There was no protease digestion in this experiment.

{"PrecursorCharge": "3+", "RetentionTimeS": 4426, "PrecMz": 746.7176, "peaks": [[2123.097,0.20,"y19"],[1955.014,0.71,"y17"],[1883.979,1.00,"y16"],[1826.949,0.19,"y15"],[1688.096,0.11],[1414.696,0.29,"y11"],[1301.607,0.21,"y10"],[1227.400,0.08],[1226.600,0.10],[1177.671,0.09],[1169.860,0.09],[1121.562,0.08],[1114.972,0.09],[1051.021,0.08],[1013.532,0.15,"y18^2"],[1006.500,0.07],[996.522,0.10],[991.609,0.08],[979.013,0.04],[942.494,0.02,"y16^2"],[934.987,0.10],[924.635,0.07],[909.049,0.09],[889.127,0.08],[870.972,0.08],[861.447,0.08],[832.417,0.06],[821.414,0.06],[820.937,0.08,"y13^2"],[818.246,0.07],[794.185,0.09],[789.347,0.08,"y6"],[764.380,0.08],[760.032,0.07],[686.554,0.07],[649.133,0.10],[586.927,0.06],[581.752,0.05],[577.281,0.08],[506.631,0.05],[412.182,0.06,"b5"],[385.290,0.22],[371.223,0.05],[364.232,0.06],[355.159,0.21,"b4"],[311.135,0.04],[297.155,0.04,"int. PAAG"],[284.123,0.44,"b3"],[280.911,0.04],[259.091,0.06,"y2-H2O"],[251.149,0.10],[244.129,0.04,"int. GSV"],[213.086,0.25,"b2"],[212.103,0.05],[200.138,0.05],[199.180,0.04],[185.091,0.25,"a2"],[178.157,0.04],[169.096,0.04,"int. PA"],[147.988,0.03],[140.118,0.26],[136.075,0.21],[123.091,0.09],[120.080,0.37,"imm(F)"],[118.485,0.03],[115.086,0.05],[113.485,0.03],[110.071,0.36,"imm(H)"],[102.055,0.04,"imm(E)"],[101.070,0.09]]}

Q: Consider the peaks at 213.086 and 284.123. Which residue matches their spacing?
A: Observed difference: 71.037. Matching residue: alanine (A). Residue mass: 71.037.

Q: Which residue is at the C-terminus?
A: Residue: glutamate (E).

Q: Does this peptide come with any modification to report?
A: No modifications to list.

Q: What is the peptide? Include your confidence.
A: DPAAGSVILLENLRFHVEEE
Estimated probability: 99%

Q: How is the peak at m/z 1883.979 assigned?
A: The m/z 1883.979 peak is y16, meaning the last 16 residues (GSVILLENLRFHVEEE), charge 1+.

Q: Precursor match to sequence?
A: The expected m/z is 746.7182, making the error -0.8 ppm.

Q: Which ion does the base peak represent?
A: m/z 1883.979 = y16; the last 16 residues (GSVILLENLRFHVEEE), charge 1+.